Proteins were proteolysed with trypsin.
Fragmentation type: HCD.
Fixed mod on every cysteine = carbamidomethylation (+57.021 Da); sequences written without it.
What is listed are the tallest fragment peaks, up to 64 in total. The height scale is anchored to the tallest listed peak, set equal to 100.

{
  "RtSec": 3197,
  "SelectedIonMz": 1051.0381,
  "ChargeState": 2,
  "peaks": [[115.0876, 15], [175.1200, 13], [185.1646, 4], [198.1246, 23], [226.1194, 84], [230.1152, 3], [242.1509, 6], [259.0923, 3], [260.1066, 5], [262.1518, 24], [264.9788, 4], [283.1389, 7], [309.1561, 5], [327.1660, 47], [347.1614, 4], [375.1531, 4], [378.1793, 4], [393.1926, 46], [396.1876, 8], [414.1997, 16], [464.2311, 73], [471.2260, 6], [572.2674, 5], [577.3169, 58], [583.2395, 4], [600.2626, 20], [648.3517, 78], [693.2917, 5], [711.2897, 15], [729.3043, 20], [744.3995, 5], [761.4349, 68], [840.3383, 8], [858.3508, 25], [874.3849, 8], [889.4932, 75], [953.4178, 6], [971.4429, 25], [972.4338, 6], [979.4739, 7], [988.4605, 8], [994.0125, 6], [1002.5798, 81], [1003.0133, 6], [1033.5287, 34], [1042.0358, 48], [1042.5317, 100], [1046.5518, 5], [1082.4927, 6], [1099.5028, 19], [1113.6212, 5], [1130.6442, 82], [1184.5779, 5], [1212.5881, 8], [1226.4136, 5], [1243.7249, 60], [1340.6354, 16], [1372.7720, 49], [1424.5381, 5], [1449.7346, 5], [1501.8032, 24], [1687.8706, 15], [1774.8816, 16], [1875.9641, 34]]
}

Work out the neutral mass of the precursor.
2100.062 Da, i.e. (m/z − 1.00728) × 2.

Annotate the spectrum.
- 175.1200: y1
- 198.1246: a2
- 226.1194: b2
- 230.1152: int QT
- 242.1509: int LQ
- 259.0923: int EE
- 262.1518: y2
- 309.1561: b3-H2O
- 327.1660: b3
- 375.1531: int TSGE
- 393.1926: y3
- 396.1876: b4-H2O
- 414.1997: b4
- 464.2311: y4
- 471.2260: b5
- 572.2674: a6
- 577.3169: y5
- 583.2395: b6-NH3
- 600.2626: b6
- 648.3517: y6
- 711.2897: b7-H2O
- 729.3043: b7
- 744.3995: y7-NH3
- 761.4349: y7
- 840.3383: b8-H2O
- 858.3508: b8
- 889.4932: y8
- 953.4178: b9-H2O
- 971.4429: b9
- 994.0125: y18-NH3²⁺
- 1002.5798: y9
- 1042.0358: p-H2O²⁺
- 1042.5317: p-NH3²⁺
- 1099.5028: b10
- 1113.6212: y10-NH3
- 1130.6442: y10
- 1184.5779: a11
- 1212.5881: b11
- 1243.7249: y11
- 1340.6354: b12
- 1372.7720: y12
- 1501.8032: y13
- 1687.8706: y15
- 1774.8816: y16
- 1875.9641: y17

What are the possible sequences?
* PQTSGEEELQLQLALAMSR [0.99]

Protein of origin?
Epsin-2 (EPN2, O95208), residues 270 to 288 (other genes whose proteins hold it: 1).